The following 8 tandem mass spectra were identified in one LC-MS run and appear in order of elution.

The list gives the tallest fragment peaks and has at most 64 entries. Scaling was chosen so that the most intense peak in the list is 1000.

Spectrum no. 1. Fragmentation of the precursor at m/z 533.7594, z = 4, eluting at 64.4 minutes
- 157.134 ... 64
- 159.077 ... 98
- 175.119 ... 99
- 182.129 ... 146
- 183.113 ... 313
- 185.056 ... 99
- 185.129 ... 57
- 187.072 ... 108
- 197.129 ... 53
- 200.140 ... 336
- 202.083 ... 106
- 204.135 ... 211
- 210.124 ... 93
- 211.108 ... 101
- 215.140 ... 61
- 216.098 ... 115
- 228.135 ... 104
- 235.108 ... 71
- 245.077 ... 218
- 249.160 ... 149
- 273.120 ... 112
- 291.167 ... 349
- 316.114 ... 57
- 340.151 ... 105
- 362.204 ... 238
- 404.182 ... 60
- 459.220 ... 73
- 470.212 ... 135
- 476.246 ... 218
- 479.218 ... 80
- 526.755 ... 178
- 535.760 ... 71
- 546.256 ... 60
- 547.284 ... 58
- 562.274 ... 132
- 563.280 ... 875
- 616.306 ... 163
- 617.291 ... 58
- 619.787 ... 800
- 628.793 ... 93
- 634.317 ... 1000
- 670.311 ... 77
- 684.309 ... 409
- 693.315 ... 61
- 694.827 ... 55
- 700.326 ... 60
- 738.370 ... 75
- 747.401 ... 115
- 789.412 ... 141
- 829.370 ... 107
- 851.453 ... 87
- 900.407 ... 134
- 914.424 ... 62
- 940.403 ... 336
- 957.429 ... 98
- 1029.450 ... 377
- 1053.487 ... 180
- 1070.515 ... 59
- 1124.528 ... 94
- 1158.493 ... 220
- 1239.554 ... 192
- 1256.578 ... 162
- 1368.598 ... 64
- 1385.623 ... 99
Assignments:
* 157.134 = internal-LA-CO
* 159.077 = internal-AS
* 185.129 = internal-LA
* 187.072 = internal-AD
* 200.140 = a2
* 202.083 = internal-SN
* 204.135 = y2
* 210.124 = b2-H2O
* 211.108 = b2-NH3
* 216.098 = internal-ASG
* 228.135 = b2
* 245.077 = internal-DE
* 273.120 = internal-ASN
* 291.167 = y3
* 316.114 = internal-ADE
* 340.151 = b3-NH3
* 362.204 = y4
* 459.220 = y5-NH3
* 470.212 = b8-H2O^2
* 476.246 = y5
* 479.218 = b8^2
* 526.755 = b9-H2O^2
* 535.760 = b9^2
* 546.256 = y6-NH3
* 562.274 = b10-H2O^2
* 563.280 = y6
* 616.306 = y7-H2O
* 617.291 = y7-NH3
* 619.787 = b11-H2O^2
* 628.793 = b11^2
* 634.317 = y7
* 684.309 = b12-H2O^2
* 693.315 = b12^2
* 747.401 = y8
* 940.403 = b8-NH3
* 957.429 = b8
* 1053.487 = b9-NH3
* 1070.515 = b9
* 1124.528 = b10-NH3
* 1239.554 = b11-NH3
* 1256.578 = b11
* 1368.598 = b12-NH3
* 1385.623 = b12
Rank 1: QVEAERDELADELASNASGK
Reliability: confident, 99%

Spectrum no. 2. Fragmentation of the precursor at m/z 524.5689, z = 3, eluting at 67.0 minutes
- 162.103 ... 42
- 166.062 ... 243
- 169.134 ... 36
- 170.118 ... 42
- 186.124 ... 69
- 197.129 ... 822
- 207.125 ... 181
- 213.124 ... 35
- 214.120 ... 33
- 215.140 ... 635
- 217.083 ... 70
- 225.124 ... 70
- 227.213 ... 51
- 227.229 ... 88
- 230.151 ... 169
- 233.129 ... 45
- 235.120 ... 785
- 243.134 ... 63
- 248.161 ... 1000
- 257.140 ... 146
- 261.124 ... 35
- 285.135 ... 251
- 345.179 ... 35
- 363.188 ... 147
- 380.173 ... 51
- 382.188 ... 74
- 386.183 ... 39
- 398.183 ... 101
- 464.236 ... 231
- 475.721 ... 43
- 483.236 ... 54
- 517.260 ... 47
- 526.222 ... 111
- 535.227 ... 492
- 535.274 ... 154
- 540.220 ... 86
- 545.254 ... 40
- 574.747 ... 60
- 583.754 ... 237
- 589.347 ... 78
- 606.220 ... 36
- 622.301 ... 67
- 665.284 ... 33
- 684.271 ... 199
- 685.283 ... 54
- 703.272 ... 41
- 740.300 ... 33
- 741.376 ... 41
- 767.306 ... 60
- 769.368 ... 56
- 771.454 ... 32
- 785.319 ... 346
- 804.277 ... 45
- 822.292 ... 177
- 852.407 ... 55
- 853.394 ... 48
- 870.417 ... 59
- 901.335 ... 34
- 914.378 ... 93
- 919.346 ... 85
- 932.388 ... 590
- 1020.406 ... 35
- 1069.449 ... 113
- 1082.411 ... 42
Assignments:
* 207.125 = internal-PH-CO
* 215.140 = a2
* 217.083 = internal-TD
* 225.124 = b2-H2O
* 230.151 = y2-H2O
* 233.129 = internal-YP-CO
* 235.120 = internal-PH
* 243.134 = b2
* 248.161 = y2
* 257.140 = internal-HF-CO
* 261.124 = internal-YP
* 285.135 = internal-HF
* 345.179 = y3-H2O
* 363.188 = y3
* 382.188 = internal-PHF
* 386.183 = internal-HFT
* 398.183 = internal-YPH
* 464.236 = y4
* 483.236 = internal-PHFT
* 517.260 = y5-H2O
* 526.222 = y9-H2O^2
* 535.227 = y9^2
* 535.274 = y5
* 545.254 = internal-YPHF
* 574.747 = y10-H2O^2
* 583.754 = y10^2
* 622.301 = b5-H2O
* 665.284 = y11^2
* 684.271 = y6
* 703.272 = internal-PHFTC[+45.9877]A
* 767.306 = y7-H2O
* 769.368 = b6-H2O
* 785.319 = y7
* 870.417 = b7-H2O
* 914.378 = y8-H2O
* 932.388 = y8
* 1069.449 = y9
Rank 1: EIYPHFTC[+45.9877]ATDTK
Reliability: fairly confident, 90%

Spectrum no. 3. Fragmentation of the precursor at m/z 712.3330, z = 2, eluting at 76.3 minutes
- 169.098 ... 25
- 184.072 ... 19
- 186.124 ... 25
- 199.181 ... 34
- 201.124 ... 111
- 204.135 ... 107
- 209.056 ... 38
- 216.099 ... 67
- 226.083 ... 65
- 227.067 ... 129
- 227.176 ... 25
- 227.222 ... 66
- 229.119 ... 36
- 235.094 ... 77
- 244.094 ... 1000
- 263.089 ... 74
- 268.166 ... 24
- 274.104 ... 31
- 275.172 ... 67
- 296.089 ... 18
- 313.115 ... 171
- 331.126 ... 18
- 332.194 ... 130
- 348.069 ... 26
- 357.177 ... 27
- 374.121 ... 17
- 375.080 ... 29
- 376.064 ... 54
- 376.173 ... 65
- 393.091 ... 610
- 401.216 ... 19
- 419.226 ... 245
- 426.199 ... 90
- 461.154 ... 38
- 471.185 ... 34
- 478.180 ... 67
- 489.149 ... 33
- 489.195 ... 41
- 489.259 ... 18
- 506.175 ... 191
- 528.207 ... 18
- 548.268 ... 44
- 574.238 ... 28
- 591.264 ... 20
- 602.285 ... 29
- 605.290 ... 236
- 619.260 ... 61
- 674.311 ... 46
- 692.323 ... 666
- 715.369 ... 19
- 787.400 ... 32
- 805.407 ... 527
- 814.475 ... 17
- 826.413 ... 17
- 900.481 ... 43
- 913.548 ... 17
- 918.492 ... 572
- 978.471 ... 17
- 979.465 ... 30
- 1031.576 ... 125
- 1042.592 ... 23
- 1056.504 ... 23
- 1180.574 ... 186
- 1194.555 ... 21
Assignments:
* 186.124 = y2-H2O
* 199.181 = internal-IL-CO
* 201.124 = internal-IS
* 204.135 = y2
* 216.099 = a2
* 226.083 = b2-H2O
* 227.067 = b2-NH3
* 227.176 = internal-IL
* 235.094 = internal-C[+45.9877]I-CO
* 244.094 = b2
* 263.089 = internal-C[+45.9877]I
* 274.104 = internal-SGE
* 275.172 = y3
* 331.126 = internal-GESG
* 332.194 = y4
* 375.080 = b3-H2O
* 376.064 = b3-NH3
* 376.173 = internal-C[+45.9877]IL
* 393.091 = b3
* 401.216 = y5-H2O
* 419.226 = y5
* 478.180 = a4
* 489.149 = b4-NH3
* 489.259 = internal-C[+45.9877]ILI
* 506.175 = b4
* 548.268 = y6
* 591.264 = a5
* 605.290 = y7
* 619.260 = b5
* 674.311 = y8-H2O
* 692.323 = y8
* 787.400 = y9-H2O
* 805.407 = y9
* 900.481 = y10-H2O
* 918.492 = y10
* 1031.576 = y11
* 1180.574 = y12
Rank 1: DQC[+45.9877]ILISGESGAGK
Reliability: fairly confident, 90%

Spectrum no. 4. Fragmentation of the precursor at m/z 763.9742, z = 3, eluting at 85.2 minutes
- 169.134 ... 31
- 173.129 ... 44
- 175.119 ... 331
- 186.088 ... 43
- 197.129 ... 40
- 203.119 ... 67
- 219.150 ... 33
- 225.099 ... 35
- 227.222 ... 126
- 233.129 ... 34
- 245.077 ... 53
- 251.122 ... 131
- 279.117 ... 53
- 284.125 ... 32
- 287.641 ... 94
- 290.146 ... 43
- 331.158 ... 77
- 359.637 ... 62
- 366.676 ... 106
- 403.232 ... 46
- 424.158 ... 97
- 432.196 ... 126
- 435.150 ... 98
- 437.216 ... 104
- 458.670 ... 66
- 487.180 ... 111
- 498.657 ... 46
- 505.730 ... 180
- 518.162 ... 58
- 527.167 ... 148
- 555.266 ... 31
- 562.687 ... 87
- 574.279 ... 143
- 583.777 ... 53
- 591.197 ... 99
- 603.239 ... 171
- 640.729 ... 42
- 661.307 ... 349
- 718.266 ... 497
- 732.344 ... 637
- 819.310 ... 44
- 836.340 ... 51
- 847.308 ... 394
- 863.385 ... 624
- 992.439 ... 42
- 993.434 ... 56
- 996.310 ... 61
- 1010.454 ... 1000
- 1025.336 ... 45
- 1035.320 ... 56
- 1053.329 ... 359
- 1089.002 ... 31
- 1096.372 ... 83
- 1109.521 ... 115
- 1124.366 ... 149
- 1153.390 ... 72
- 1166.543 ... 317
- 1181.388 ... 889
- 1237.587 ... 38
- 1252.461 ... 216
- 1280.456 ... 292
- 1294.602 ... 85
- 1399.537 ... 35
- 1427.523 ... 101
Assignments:
* 175.119 = y1
* 186.088 = internal-GAG
* 225.099 = internal-SH
* 245.077 = internal-DE
* 251.122 = internal-FM-CO
* 279.117 = internal-FM
* 284.125 = internal-PAD
* 287.641 = y4^2
* 290.146 = y2
* 331.158 = y5^2
* 359.637 = b6^2
* 366.676 = y6^2
* 424.158 = b7^2
* 432.196 = y7^2
* 435.150 = b3
* 437.216 = y3
* 498.657 = b8^2
* 505.730 = y8^2
* 518.162 = b9-H2O^2
* 527.167 = b9^2
* 555.266 = y9^2
* 562.687 = b10^2
* 574.279 = y4
* 583.777 = y10^2
* 591.197 = b11^2
* 603.239 = b5
* 640.729 = b12^2
* 661.307 = y5
* 718.266 = b6
* 732.344 = y6
* 819.310 = a7
* 847.308 = b7
* 863.385 = y7
* 992.439 = y8-H2O
* 993.434 = y8-NH3
* 996.310 = b8
* 1010.454 = y8
* 1025.336 = a9
* 1035.320 = b9-H2O
* 1053.329 = b9
* 1096.372 = a10
* 1109.521 = y9
* 1124.366 = b10
* 1153.390 = a11
* 1166.543 = y10
* 1181.388 = b11
* 1237.587 = y11
* 1252.461 = a12
* 1280.456 = b12
* 1294.602 = y12
* 1399.537 = a13
* 1427.523 = b13
Rank 1: REC[+45.9877]PADEC[+45.9877]GAGVFMASHFDR
Reliability: fairly confident, 90%

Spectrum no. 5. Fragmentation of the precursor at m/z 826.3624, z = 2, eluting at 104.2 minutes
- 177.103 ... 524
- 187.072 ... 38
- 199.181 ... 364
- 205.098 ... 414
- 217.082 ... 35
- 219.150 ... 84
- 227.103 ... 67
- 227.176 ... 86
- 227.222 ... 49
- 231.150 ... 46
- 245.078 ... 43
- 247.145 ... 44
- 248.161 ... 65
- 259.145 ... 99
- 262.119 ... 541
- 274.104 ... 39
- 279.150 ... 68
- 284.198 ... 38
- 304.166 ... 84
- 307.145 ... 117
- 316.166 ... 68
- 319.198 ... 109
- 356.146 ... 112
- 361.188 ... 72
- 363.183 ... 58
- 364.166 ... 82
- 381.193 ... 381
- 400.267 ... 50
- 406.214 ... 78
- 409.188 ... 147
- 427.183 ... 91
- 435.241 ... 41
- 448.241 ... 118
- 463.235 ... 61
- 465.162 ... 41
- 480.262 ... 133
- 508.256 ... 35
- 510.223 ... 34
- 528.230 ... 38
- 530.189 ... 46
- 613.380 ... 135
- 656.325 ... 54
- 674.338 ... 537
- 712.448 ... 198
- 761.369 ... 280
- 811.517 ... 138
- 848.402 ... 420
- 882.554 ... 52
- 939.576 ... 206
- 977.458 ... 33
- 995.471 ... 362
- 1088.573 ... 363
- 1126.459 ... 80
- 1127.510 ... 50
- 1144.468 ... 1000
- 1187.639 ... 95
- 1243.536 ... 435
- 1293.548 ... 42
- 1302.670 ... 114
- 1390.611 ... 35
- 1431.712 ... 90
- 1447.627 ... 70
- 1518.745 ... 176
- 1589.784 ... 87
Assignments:
* 177.103 = a2
* 205.098 = b2
* 219.150 = internal-FV-CO
* 227.103 = internal-PE
* 247.145 = internal-FV
* 248.161 = y2
* 262.119 = b3
* 304.166 = internal-GFV
* 319.198 = y3
* 356.146 = internal-PEE
* 381.193 = a4
* 409.188 = b4
* 427.183 = internal-PEEA
* 448.241 = y4
* 480.262 = a5
* 508.256 = b5
* 528.230 = internal-PEEAT
* 656.325 = y6-H2O
* 674.338 = y6
* 761.369 = y7
* 848.402 = y8
* 977.458 = y9-H2O
* 995.471 = y9
* 1126.459 = y10-H2O
* 1144.468 = y10
* 1243.536 = y11
* 1390.611 = y12
* 1447.627 = y13
Rank 1: GFGFVC[+45.9877]FSSPEEATK
Reliability: fairly confident, 90%

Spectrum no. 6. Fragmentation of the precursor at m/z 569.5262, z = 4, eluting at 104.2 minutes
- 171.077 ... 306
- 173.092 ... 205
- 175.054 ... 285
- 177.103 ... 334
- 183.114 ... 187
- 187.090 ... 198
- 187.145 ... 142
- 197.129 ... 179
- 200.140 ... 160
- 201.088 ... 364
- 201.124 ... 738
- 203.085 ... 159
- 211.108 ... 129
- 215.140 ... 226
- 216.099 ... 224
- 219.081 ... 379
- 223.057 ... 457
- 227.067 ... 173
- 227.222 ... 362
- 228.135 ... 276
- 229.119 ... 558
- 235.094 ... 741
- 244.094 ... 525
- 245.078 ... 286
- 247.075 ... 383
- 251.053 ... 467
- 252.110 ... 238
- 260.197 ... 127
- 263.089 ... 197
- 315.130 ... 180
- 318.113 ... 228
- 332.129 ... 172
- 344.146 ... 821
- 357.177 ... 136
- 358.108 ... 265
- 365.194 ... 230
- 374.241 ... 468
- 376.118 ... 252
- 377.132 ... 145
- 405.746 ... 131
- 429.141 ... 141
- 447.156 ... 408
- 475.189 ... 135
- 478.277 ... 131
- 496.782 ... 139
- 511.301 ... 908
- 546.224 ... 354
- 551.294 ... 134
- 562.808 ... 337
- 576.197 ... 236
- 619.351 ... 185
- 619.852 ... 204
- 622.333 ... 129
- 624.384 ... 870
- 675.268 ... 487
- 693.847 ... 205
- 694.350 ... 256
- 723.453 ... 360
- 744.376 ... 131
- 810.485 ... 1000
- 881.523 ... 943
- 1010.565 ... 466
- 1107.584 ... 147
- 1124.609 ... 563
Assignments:
* 173.092 = internal-AE-CO
* 187.145 = internal-LT-CO
* 197.129 = internal-LT-H2O
* 200.140 = internal-LN-CO
* 201.088 = internal-AE
* 201.124 = a2
* 203.085 = internal-MA
* 211.108 = b2-H2O
* 215.140 = internal-LT
* 216.099 = internal-NE-CO
* 219.081 = internal-DM-CO
* 223.057 = internal-TC[+45.9877]-CO
* 227.067 = internal-ED-H2O
* 228.135 = internal-LN
* 229.119 = b2
* 235.094 = internal-C[+45.9877]L-CO
* 244.094 = internal-NE
* 245.078 = internal-ED
* 247.075 = internal-DM
* 251.053 = internal-TC[+45.9877]
* 252.110 = internal-HN
* 260.197 = y2
* 263.089 = internal-C[+45.9877]L
* 315.130 = internal-NEA
* 318.113 = internal-DMA
* 332.129 = internal-MAE
* 344.146 = b3
* 357.177 = internal-LNE
* 358.108 = internal-EDM-H2O
* 365.194 = internal-LHN
* 374.241 = y3
* 376.118 = internal-EDM
* 377.132 = internal-C[+45.9877]LN
* 405.746 = y7^2
* 447.156 = internal-EDMA
* 475.189 = b4
* 478.277 = internal-LHNL
* 496.782 = y9-H2O^2
* 511.301 = y4
* 546.224 = b5
* 562.808 = y10^2
* 619.351 = y11^2
* 619.852 = y11^2+i
* 624.384 = y5
* 675.268 = b6
* 693.847 = y12^2
* 694.350 = y12^2+i
* 723.453 = y6
* 744.376 = y13^2
* 810.485 = y7
* 881.523 = y8
* 1010.565 = y9
* 1107.584 = y10-NH3
* 1124.609 = y10
Rank 1: VEDMAELTC[+45.9877]LNEASVLHNLK
Reliability: fairly confident, 90%

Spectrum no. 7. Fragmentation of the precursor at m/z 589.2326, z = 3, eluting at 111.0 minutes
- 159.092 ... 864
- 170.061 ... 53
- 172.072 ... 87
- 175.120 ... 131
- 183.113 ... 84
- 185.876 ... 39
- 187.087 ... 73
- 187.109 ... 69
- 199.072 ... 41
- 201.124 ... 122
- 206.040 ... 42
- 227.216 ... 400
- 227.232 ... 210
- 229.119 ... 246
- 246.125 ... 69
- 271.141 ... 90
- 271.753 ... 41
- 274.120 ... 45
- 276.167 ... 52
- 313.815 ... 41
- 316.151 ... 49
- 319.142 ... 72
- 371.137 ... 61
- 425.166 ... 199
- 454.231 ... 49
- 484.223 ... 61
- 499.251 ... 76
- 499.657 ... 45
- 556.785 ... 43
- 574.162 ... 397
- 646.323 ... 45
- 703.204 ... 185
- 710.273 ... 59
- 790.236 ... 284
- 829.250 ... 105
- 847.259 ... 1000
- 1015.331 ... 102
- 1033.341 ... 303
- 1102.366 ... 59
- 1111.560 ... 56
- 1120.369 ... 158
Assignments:
* 159.092 = Imm-W
* 172.072 = internal-GN
* 175.120 = y1
* 201.124 = a2
* 229.119 = b2
* 246.125 = internal-SW-CO
* 271.141 = internal-VGN
* 274.120 = internal-SW
* 276.167 = y2
* 319.142 = internal-GNF
* 425.166 = y3
* 499.251 = b5
* 574.162 = y4
* 646.323 = b6
* 703.204 = y5
* 790.236 = y6
* 829.250 = y7-H2O
* 847.259 = y7
* 1015.331 = y8-H2O
* 1033.341 = y8
* 1102.366 = y9-H2O
* 1120.369 = y9
Rank 1: LDVGNFSWGSEC[+45.9877]C[+45.9877]TR
Reliability: fairly confident, 90%

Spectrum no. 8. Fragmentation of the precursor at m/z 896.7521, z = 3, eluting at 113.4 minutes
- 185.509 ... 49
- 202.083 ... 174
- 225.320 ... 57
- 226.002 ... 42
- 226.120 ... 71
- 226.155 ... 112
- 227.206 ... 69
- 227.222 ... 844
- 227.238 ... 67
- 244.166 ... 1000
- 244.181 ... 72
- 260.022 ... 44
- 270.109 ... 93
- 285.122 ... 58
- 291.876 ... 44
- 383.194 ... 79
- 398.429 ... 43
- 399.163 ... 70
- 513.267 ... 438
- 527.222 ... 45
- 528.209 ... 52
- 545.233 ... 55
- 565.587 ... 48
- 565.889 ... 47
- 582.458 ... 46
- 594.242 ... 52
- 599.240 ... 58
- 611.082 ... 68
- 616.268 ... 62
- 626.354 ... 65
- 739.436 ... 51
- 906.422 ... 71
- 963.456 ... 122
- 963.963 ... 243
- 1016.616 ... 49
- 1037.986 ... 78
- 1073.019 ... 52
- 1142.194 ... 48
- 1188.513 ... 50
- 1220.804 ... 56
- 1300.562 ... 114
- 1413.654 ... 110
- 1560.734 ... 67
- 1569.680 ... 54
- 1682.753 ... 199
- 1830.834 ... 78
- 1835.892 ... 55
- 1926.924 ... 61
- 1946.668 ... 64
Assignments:
* 202.083 = b2
* 226.120 = internal-PQ
* 226.155 = y2-H2O
* 244.166 = y2
* 270.109 = internal-PGD
* 285.122 = b3-H2O
* 383.194 = internal-LPGD
* 399.163 = b5-H2O
* 513.267 = y5
* 527.222 = b6-H2O
* 528.209 = b6-NH3
* 545.233 = b6
* 599.240 = b7-NH3
* 616.268 = b7
* 626.354 = y6
* 739.436 = y7
* 906.422 = y15-NH3^2
* 963.456 = y16^2
* 963.963 = y16^2+i
Rank 1: SNTGGQAFPQC[+45.9877]VFDHWQILPGDPK
Reliability: fairly confident, 90%

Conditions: Sample species: Danio rerio. The study asks how the germline-specific cap-binding protein eIF4E1b stores and represses maternal mRNAs in zebrafish. Interaction partners were identified by anti-GFP immunoprecipitation with mass spectrometry from oocytes and embryos expressing GFP-tagged eIF4E1b or eIF4E1c, with wild-type lysates as bead controls. TMT proteomics of embryo stages and proteomics of mutant gonads were also performed. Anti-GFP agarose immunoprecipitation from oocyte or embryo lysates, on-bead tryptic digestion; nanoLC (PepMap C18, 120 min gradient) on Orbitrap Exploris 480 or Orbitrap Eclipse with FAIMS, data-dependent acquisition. Digestion enzyme: trypsin. Acquired with HCD fragmentation.